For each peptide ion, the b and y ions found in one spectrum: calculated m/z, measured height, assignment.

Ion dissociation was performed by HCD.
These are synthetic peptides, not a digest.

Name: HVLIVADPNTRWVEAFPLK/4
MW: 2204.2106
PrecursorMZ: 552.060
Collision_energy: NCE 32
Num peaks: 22
147.11 150 y1
237.13 260 b2
260.20 30 y2
281.69 30 b5^2
317.21 30 b6^2
350.22 310 b3
357.25 370 y3
463.30 729 b4
486.60 280 y12^3
504.32 60 y4
562.37 420 b5
575.36 110 y5
623.85 90 y10^2
633.41 100 b6
680.87 190 y11^2
704.40 80 y6
729.40 999 y12^2
748.44 130 b7
786.91 140 y13^2
803.47 20 y7
822.43 160 y14^2
871.96 30 y15^2

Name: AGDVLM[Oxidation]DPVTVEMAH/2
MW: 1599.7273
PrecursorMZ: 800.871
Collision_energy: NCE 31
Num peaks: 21
129.07 50 b2
156.08 589 y1
227.11 140 y2
244.09 999 b3
343.16 569 b4
358.15 120 y3
456.25 340 b5
487.20 180 y4
573.25 50 y10^2
586.27 110 y5
603.28 90 b6
629.79 50 y11^2
687.31 160 y6
718.31 50 b7
786.38 50 y7
883.43 539 y8
914.43 30 b9
998.46 320 y9
1015.48 80 b10
1145.50 460 y10
1258.58 250 y11

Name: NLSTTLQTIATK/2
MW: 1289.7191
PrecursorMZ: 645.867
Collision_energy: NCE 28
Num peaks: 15
147.11 50 y1
228.13 669 b2
248.16 80 y2
315.17 110 b3
319.20 160 y3
432.28 60 y4
438.26 10 y8^2
517.26 10 b5
533.33 120 y5
630.35 10 b6
661.39 170 y6
774.47 180 y7
875.52 240 y8
976.57 330 y9
1063.60 999 y10

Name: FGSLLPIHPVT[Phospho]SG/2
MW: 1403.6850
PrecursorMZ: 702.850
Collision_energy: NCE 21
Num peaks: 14
205.10 40 b2
292.13 70 b3
405.21 120 b4
518.30 410 b5
540.21 80 y5
665.33 30 b12^2
677.27 90 y6
728.43 40 b7
865.49 70 b8
887.40 999 y8
1000.49 210 y9
1061.61 90 b10
1113.57 50 y10
1257.62 30 y12

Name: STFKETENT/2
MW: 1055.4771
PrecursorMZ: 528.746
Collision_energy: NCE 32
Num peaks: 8
120.07 709 y1
189.09 999 b2
234.11 340 y2
593.29 290 b5
694.34 320 b6
721.34 150 y6
823.38 649 b7
868.40 589 y7

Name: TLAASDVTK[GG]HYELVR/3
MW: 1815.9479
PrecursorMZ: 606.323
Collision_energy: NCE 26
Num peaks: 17
175.12 10 y1
215.14 180 b2
286.18 60 b3
357.21 10 b4
387.27 10 y3
516.31 20 y4
529.79 10 y7^2
580.31 30 y8^2
629.85 40 y9^2
679.38 20 y5
687.36 40 y10^2
730.88 180 y11^2
766.40 260 y12^2
801.92 999 y13^2
816.44 30 y6
858.46 20 y14^2
1159.62 10 y8

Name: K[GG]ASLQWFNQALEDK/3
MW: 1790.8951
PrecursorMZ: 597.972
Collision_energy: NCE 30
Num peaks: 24
147.11 80 y1
262.14 250 y2
314.18 110 b2
321.68 40 b5^2
391.18 190 y3
401.21 120 b3
409.21 40 y7^2
414.72 80 b6^2
482.74 40 y8^2
488.26 20 b7^2
504.27 320 y4
514.30 270 b4
575.30 400 y5
609.31 40 b9^2
642.36 879 b5
644.83 30 b10^2
701.37 20 b11^2
703.36 240 y6
817.41 999 y7
828.44 669 b6
964.47 390 y8
975.50 100 b7
1089.55 20 b8
1150.55 180 y9

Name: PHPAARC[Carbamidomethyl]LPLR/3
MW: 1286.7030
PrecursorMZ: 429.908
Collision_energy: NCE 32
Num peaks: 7
175.12 90 y1
235.12 270 b2
385.26 20 y3
478.78 30 y8^2
527.30 999 y9^2
595.83 60 y10^2
658.37 20 y5